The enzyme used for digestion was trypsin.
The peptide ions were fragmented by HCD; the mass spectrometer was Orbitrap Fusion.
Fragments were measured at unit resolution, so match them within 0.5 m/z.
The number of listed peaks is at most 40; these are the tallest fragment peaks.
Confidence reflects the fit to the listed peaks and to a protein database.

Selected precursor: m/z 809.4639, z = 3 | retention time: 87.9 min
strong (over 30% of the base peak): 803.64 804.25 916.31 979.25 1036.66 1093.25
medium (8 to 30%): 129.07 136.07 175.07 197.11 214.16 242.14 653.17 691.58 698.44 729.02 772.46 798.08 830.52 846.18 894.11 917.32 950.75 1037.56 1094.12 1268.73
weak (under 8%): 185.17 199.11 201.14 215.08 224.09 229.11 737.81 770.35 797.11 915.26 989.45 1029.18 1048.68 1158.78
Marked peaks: {"175.07": "y1 +R", "698.44": "y6", "772.46": "y13^2+", "894.11": "y15^2+ +KD", "950.75": "y16^2+ +I", "979.25": "y17^2+ +G", "653.17": "y17^3+", "1036.66": "y18^2+ +D", "691.58": "y18^3+", "1093.25": "y19^2+ +I", "242.14": "b2 +QL", "224.09": "b2-H2O", "214.16": "a2", "803.64": "prec-H2O^3+", "136.07": "immonium Y"}
Possible peptides: {"QLIDGIKDLAVQYRDIPLLSR": 0.90}
Precursor mass error: +0.2 ppm
Cleavages seen: 8 of 20
Measured neutral mass: 2425.370 Da